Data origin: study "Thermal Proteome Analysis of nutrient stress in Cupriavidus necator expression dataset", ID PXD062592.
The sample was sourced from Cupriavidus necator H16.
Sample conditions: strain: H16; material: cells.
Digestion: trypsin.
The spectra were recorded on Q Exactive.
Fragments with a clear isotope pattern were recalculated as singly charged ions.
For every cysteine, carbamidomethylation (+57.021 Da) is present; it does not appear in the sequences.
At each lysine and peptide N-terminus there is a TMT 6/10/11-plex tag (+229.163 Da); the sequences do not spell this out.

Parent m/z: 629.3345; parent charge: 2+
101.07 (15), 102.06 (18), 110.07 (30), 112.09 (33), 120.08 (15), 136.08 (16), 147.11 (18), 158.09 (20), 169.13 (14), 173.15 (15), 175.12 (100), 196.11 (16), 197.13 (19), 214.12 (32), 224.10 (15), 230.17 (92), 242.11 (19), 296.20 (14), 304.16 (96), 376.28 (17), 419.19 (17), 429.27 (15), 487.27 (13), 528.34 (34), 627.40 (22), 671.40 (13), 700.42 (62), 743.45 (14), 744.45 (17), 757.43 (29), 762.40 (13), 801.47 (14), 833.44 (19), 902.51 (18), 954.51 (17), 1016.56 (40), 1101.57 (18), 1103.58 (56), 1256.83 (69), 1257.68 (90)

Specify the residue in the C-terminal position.
R, that is, arginine.

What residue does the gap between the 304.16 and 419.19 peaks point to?
Subtraction gives 115.03, which matches the residue mass of aspartate (D) (115.03).

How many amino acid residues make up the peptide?
Its length is 9 residues.

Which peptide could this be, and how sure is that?
QGLVPDDER
Confidence in the match: 99%

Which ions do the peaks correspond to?
* 101.07 = imm. Q
* 102.06 = imm. E
* 112.09 = imm. R-NH3
* 158.09 = y1-NH3
* 175.12 = y1
* 230.17 = whole tag
* 304.16 = y2
* 419.19 = y3
* 528.34 = b3
* 627.40 = b4
* 954.51 = b7

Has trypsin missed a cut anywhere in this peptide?
No missed sites.

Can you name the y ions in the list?
y1, y2 and y3.

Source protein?
Ribonuclease G (cafA1, Q0KD66), residues 156 to 164.

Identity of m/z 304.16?
mz=304.16; ion=y2; description=the last 2 residues (ER), charge 1+